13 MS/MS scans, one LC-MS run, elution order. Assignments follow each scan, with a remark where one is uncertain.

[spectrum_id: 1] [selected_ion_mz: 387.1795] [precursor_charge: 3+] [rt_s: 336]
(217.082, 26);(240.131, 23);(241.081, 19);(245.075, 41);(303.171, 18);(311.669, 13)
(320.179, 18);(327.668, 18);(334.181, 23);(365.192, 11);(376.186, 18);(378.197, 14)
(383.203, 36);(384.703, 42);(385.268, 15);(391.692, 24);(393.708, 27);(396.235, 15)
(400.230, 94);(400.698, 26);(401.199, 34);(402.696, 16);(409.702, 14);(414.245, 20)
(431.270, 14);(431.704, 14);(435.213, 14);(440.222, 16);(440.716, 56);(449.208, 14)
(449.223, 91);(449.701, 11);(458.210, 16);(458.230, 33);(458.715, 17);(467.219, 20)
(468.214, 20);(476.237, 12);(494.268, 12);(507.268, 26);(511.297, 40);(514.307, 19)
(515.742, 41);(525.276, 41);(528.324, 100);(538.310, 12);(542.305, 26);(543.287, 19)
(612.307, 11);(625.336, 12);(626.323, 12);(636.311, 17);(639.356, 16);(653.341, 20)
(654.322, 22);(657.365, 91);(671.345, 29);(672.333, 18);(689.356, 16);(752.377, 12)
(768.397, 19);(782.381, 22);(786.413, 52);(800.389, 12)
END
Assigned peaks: 449.223 (y(8)-H2O 2+); 657.365 (y(6)); 786.413 (y(7)); 384.703 (y(7)-H2O 2+); 245.075 (b(2)); 515.742 (y(9) 2+); 458.230 (y(8) 2+); 393.708 (y(7) 2+); 217.082 (a(2)); 768.397 (y(7)-H2O); 543.287 (y(5)-NH3)
Assignment: EDEEPWLGGK [very weak, 30%]

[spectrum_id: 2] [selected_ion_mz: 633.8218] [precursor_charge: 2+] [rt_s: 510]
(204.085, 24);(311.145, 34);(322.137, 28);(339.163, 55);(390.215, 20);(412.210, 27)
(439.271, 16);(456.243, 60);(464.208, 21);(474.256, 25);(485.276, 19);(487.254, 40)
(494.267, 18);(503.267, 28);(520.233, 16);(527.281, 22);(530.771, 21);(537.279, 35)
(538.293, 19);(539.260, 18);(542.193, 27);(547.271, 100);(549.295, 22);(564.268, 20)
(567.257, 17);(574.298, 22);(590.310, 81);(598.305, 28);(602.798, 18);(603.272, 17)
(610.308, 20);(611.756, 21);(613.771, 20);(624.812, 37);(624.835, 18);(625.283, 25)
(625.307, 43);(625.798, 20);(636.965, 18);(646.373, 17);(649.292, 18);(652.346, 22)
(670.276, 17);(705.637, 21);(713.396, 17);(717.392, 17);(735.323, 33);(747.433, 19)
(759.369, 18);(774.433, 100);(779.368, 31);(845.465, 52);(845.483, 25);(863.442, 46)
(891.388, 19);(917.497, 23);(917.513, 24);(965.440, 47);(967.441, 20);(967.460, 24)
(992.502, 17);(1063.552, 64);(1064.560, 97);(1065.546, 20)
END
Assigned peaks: 547.271 (y(10) 2+); 965.440 (y(9)); 487.254 (b(5)); 624.812 (parent-NH3 2+); 537.279 (y(5)); 779.368 (y(7)); 390.215 (y(4)); 891.388 (y(8)-NH3)
Assignment: ATKGEQNFGTGR selected as M+1 [moderate, 75%]

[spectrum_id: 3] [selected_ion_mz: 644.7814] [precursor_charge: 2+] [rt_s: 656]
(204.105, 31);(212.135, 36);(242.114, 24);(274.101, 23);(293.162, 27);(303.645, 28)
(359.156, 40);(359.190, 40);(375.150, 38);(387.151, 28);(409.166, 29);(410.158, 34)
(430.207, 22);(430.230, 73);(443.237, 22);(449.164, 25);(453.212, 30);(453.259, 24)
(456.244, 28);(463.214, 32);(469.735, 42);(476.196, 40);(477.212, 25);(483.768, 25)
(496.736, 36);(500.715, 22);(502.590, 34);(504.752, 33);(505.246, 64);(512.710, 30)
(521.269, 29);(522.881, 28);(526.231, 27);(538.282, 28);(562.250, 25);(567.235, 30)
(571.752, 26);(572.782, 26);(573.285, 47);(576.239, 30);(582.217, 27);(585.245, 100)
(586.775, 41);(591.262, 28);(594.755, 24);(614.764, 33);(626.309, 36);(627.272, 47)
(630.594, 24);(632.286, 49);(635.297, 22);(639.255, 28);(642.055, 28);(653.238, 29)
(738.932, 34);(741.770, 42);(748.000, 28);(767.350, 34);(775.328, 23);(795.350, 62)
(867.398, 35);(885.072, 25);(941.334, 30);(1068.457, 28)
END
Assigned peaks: 585.245 (b(11) 2+); 430.230 (b(4)); 795.350 (b(7)); 632.286 (b(6)); 359.190 (b(3)); 476.196 (y(5)-H2O); 375.150 (ASDT internal); 767.350 (a(7)); 576.239 (b(11)-H2O 2+); 639.255 (y(6)-H2O); 1068.457 (b(10)); 477.212 (b(9) 2+); 274.101 (ASD internal)
Assignment: TKEASDYASDTT [very strong, 99%]

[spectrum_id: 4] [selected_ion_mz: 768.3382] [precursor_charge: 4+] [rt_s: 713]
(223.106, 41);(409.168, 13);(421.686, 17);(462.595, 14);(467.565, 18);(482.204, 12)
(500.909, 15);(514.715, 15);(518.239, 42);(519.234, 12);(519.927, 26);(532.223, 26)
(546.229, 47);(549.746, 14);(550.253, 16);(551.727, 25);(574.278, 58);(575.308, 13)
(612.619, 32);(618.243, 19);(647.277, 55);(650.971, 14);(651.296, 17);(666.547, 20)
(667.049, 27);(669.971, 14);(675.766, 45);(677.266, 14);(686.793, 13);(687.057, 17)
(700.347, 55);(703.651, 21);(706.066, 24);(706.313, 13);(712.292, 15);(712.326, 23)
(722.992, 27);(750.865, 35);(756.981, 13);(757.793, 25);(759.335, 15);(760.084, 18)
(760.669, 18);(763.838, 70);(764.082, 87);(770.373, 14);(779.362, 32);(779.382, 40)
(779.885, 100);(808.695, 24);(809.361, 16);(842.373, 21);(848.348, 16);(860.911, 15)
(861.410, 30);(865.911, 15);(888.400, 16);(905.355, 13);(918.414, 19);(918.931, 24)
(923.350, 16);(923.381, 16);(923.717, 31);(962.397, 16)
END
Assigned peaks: 764.082 (parent-NH3 4+); 763.838 (parent-H2O 4+); 574.278 (y(18) 3+); 700.347 (y(15) 2+); 647.277 (b(6)); 546.229 (b(5)); 675.766 (b(15) 2+); 518.239 (a(5)); 223.106 (a(2)); 779.382 (y(17) 2+); 750.865 (y(16) 2+); 612.619 (y(19) 3+); 923.717 (b(30) 3+ isotope); 861.410 (y(18) 2+ isotope); 519.927 (y(17) 3+); 532.223 (b(12) 2+); 551.727 (b(13)-H2O 2+); 808.695 (y(27) 3+); 842.373 (y(28) 3+); 703.651 (y(22) 3+); 618.243 (b(14) 2+); 918.414 (y(19) 2+); 760.669 (y(25) 3+); 848.348 (b(9)); 923.381 (b(30) 3+); 962.397 (b(11)); 500.909 (y(16) 3+); 860.911 (y(18) 2+); 770.373 (y(17)-H2O 2+); 650.971 (y(20) 3+); 669.971 (y(21) 3+); 409.168 (b(4))
Assignment: SYGTHTGSGGGTGDDYGTHNTRGGGGMTGAVGK [strong, 90%]

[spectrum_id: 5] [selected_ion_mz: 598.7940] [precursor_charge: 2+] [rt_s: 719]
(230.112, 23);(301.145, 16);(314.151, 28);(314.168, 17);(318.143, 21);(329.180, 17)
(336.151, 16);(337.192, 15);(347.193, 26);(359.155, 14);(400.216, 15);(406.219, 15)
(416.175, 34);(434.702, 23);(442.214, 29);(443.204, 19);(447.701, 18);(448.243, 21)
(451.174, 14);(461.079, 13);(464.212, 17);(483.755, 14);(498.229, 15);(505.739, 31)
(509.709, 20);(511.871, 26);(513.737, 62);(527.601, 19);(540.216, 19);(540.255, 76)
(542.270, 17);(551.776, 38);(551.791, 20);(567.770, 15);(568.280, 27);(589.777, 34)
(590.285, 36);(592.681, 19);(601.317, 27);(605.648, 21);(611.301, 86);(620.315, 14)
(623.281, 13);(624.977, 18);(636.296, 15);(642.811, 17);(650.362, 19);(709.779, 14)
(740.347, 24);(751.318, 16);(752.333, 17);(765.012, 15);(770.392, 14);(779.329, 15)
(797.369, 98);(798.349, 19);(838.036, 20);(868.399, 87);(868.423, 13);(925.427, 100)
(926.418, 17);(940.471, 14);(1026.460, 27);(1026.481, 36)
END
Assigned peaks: 925.427 (y(9)); 797.369 (y(7)); 868.399 (y(8)); 611.301 (y(5)); 540.255 (y(11)-H2O 2+); 513.737 (y(10) 2+); 1026.481 (y(10)); 590.285 (parent-NH3 2+); 589.777 (parent-H2O 2+); 568.280 (b(7)-H2O); 347.193 (y(3)); 740.347 (y(6)); 230.112 (ATG internal); 434.702 (y(8) 2+); 448.243 (y(4)); 329.180 (b(4)); 400.216 (b(5))
Assignment: VATGAGEYTAEK [very strong, 99%]

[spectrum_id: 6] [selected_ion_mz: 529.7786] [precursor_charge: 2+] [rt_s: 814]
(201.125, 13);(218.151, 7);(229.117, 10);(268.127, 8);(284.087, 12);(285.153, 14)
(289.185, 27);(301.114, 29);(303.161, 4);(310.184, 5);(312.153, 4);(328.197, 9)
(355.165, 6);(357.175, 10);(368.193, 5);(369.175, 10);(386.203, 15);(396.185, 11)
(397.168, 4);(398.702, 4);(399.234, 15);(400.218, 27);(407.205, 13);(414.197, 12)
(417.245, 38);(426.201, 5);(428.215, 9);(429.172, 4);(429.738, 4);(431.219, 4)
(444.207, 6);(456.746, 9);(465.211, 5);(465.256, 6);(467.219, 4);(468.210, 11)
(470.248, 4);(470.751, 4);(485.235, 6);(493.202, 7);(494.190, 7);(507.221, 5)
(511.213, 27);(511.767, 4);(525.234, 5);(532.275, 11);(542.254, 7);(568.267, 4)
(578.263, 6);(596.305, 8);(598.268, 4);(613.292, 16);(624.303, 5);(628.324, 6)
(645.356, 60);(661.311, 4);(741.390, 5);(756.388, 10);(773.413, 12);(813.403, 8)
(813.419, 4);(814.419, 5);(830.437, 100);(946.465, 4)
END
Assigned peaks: 830.437 (y(8)); 645.356 (y(6)); 417.245 (y(4)); 301.114 (GQD internal); 289.185 (y(3)); 400.218 (y(4)-NH3); 511.213 (b(5)-H2O); 399.234 (y(4)-H2O); 386.203 (a(4)); 285.153 (VGQ internal); 407.205 (y(8)-NH3 2+); 201.125 (a(2)); 414.197 (b(4)); 773.413 (y(7)); 396.185 (b(4)-H2O); 229.117 (b(2)); 756.388 (y(7)-NH3); 357.175 (QDI internal); 328.197 (QAK internal); 456.746 (y(9)-NH3 2+); 428.215 (DIQA internal); 813.403 (y(8)-NH3); 268.127 (b(3)-H2O); 218.151 (y(2)); 628.324 (y(6)-NH3); 485.235 (QDIQ internal); 465.256 (y(9) 2+); 624.303 (b(6)-H2O); 397.168 (b(4)-NH3)
Assignment: EVGQDIQAKA [very strong, 99%]

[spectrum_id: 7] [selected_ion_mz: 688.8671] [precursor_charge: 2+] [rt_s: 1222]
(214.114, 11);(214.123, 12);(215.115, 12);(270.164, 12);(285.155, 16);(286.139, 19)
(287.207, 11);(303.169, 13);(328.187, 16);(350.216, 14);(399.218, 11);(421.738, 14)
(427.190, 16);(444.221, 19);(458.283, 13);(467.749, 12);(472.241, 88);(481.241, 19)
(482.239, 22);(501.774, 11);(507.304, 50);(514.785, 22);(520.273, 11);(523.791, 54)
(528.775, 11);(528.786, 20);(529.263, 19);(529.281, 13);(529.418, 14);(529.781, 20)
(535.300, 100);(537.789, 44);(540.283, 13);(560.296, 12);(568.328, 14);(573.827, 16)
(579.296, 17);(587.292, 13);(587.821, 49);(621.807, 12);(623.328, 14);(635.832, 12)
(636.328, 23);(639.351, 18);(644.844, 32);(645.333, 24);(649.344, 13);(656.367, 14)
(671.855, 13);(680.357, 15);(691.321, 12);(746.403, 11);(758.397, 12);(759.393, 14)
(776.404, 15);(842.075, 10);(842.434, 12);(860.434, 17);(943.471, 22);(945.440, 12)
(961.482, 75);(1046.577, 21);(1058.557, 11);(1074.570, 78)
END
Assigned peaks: 535.300 (b(5)); 472.241 (b(10)-H2O 2+); 1074.570 (b(11)); 961.482 (b(10)); 507.304 (a(5)); 587.821 (y(12)-NH3 2+); 537.789 (b(11) 2+); 943.471 (b(10)-H2O); 1046.577 (a(11)); 528.786 (b(11)-H2O 2+); 481.241 (b(10) 2+); 286.139 (y(3)-NH3); 860.434 (b(9)); 285.155 (b(3)); 680.357 (parent-NH3 2+); 350.216 (VLH internal); 529.281 (b(11)-NH3 2+); 303.169 (y(3)); 635.832 (b(13)-NH3 2+); 842.434 (y(9)); 746.403 (b(7)); 399.218 (y(4)-NH3)
Assignment: GQVLHPNGGTIVNA [strong, 90%]

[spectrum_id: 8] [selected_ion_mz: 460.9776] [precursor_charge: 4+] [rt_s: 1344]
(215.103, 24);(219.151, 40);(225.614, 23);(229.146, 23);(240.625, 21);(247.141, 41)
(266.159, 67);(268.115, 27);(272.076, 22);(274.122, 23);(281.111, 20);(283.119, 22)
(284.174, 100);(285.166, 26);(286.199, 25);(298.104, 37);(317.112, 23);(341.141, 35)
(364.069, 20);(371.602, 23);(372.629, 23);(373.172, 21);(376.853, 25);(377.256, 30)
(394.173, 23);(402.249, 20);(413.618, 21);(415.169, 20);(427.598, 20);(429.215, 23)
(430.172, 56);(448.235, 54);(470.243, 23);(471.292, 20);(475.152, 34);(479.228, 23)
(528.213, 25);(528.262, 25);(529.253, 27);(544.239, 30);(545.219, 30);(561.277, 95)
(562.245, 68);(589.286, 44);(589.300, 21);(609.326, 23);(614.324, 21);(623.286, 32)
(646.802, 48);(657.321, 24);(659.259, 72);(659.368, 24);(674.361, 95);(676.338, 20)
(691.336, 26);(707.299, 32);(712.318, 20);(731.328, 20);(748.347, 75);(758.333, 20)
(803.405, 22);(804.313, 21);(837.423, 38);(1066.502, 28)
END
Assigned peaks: 284.174 (y(2)); 674.361 (y(5)); 561.277 (y(4)); 748.347 (y(12) 2+); 266.159 (y(2)-H2O); 646.802 (y(10)-NH3 2+); 589.286 (y(9)-NH3 2+); 247.141 (b(2)); 219.151 (a(2)); 837.423 (y(6)); 1066.502 (y(8)); 415.169 (NYH internal)
Assignment: VFVDADKDNYLNYHK [very strong, 99%]

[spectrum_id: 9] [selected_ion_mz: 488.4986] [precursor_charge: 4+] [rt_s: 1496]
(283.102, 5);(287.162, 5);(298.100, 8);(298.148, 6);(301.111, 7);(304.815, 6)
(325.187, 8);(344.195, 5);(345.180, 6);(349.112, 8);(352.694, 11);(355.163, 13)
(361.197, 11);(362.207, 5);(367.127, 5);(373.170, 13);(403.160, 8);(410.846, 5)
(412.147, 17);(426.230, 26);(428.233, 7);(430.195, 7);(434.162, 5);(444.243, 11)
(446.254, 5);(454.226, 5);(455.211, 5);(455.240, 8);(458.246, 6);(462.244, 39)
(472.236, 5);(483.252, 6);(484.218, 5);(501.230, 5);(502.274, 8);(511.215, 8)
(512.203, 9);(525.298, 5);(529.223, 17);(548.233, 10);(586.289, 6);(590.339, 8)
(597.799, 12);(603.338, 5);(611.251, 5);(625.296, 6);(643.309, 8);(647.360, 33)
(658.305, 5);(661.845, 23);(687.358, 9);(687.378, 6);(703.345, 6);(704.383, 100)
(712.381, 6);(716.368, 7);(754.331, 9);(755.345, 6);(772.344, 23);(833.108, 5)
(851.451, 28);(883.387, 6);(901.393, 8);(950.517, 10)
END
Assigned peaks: 704.383 (y(6)); 462.244 (y(3)); 647.360 (y(5)); 851.451 (y(7)); 426.230 (y(7) 2+); 661.845 (y(11) 2+); 529.223 (b(5)); 373.170 (KDE internal); 355.163 (KDE-H2O internal); 597.799 (y(10) 2+); 361.197 (y(2)); 352.694 (y(6) 2+); 950.517 (y(8)); 687.358 (y(6)-NH3); 590.339 (y(4)); 643.309 (b(12)-H2O 2+); 511.215 (b(5)-H2O); 301.111 (GEN internal); 283.102 (GEN-H2O internal); 344.195 (GGKT internal); 472.236 (VKDE internal); 287.162 (y(4)-NH3 2+); 501.230 (a(5))
Assignment: VEGENVKDEVFGGKTWR selected as M+1 [very strong, 99%]

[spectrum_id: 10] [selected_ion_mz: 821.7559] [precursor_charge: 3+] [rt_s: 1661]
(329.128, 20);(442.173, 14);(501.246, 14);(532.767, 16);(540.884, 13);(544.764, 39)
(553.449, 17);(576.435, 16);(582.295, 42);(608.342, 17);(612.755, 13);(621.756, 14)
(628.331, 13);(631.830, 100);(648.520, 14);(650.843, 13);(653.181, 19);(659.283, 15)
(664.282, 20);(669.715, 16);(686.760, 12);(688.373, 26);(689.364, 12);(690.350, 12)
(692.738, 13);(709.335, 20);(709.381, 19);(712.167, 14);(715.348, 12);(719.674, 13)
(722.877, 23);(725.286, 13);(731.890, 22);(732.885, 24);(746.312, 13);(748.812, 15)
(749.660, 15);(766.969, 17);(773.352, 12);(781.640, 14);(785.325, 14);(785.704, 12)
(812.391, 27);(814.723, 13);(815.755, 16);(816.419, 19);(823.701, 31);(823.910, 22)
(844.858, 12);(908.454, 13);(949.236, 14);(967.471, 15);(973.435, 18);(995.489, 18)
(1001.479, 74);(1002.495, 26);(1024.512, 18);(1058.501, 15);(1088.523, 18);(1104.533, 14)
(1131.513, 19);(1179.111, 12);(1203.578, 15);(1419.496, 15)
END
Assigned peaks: 631.830 (b(12) 2+); 1001.479 (y(9)); 582.295 (b(11) 2+); 544.764 (y(10) 2+); 688.373 (b(13) 2+); 722.877 (b(14)-H2O 2+); 731.890 (b(14) 2+); 1088.523 (y(10)); 532.767 (b(10) 2+); 815.755 (parent-H2O 3+); 967.471 (b(9)); 501.246 (y(9) 2+); 650.843 (y(12) 2+); 690.350 (y(6))
Assignment: TPANWKPGDPVVISPDVTNEQAK [strong, 90%]

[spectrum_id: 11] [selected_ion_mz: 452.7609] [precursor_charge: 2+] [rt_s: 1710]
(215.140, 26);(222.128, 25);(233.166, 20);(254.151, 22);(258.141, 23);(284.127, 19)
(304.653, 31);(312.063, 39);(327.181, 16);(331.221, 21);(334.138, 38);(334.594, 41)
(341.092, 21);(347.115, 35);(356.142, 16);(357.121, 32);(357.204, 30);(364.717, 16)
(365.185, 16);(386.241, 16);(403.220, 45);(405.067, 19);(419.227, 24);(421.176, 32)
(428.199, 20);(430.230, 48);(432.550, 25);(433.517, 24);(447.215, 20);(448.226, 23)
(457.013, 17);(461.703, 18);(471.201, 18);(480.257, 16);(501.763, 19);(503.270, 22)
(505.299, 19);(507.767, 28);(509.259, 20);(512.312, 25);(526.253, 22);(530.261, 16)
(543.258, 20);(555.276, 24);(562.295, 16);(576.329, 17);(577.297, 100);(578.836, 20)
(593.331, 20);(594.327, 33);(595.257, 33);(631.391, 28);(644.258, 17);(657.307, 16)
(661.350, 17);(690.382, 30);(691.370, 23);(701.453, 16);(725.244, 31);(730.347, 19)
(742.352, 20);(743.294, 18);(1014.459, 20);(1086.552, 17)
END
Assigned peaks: 577.297 (y(5)); 430.230 (y(4)); 690.382 (y(6)); 215.140 (b(2)); 661.350 (b(6))
Assignment: TLLFGEKP [strong, 85%]

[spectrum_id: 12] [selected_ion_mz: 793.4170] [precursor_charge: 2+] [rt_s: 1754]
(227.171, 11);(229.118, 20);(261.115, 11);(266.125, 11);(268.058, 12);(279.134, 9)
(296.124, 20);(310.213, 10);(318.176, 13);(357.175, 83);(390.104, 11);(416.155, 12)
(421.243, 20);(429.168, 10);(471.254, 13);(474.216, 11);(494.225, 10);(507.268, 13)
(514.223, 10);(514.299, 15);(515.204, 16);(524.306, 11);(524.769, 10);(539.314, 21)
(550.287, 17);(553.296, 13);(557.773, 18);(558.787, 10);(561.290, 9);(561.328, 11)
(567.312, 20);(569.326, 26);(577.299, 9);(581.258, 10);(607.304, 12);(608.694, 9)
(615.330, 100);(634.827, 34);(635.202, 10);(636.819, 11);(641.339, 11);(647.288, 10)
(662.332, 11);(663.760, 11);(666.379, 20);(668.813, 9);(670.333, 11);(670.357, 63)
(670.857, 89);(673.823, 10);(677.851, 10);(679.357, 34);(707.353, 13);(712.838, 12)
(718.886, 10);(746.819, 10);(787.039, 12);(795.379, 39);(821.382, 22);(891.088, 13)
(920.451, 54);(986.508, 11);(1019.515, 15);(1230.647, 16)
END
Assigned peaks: 615.330 (y(12) 2+); 670.857 (y(13)-H2O 2+ isotope); 357.175 (b(3)); 670.357 (y(13)-H2O 2+); 920.451 (y(9)); 679.357 (y(13) 2+); 821.382 (y(8)); 539.314 (a(5)); 567.312 (b(5)); 229.118 (b(2)); 666.379 (b(6)); 550.287 (b(5)-NH3); 1019.515 (y(10)); 524.306 (PLVVD internal); 310.213 (PLV internal)
Assignment: DIQPLVVDNGTGMVK [strong, 90%]

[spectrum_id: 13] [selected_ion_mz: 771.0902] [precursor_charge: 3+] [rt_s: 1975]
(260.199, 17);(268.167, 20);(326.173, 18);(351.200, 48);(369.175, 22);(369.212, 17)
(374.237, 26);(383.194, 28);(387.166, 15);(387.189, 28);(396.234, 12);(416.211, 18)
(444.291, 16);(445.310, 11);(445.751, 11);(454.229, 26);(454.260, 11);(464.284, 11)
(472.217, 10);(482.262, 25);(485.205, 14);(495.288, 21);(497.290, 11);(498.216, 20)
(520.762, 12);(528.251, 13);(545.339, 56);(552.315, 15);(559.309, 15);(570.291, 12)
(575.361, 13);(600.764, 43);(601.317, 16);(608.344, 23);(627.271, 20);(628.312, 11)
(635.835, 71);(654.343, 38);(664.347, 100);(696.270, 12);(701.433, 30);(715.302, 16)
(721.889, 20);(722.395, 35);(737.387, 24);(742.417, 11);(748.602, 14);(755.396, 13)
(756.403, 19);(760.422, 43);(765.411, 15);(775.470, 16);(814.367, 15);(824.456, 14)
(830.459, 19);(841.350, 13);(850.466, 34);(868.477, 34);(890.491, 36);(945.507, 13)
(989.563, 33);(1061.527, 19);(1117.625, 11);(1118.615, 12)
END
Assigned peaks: 351.200 (b(4)-H2O); 654.343 (b(7)); 890.491 (y(8)); 722.395 (y(13) 2+ isotope); 850.466 (b(9)-H2O); 868.477 (b(9)); 989.563 (y(9)); 387.189 (TIGD internal); 454.229 (PDLQ internal); 737.387 (b(8)-H2O); 495.288 (y(9) 2+); 721.889 (y(13) 2+); 268.167 (b(3)); 756.403 (b(8) isotope); 326.173 (IPD internal); 369.212 (b(4)); 260.199 (y(2)); 775.470 (y(7)); 559.309 (y(10) 2+); 755.396 (b(8)); 445.751 (y(8) 2+); 464.284 (b(5)-H2O); 445.310 (y(4)); 1117.625 (y(10))
Assignment: PGLTIGDTIPDLQVDTTQGKIK selected as M+1 [very strong, 98%]

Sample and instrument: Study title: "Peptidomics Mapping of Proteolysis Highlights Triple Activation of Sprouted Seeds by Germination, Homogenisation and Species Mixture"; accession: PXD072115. The study examines how germination, homogenisation of sprouts and co-incubation of homogenates from different species enhance proteolysis of seed proteins. Peptides released from chickpea, lentil, mung bean and broccoli were profiled in soaked seeds, sprouted seeds, and homogenised sprouts incubated alone or mixed with other species. These spectra were measured on timsTOF Pro.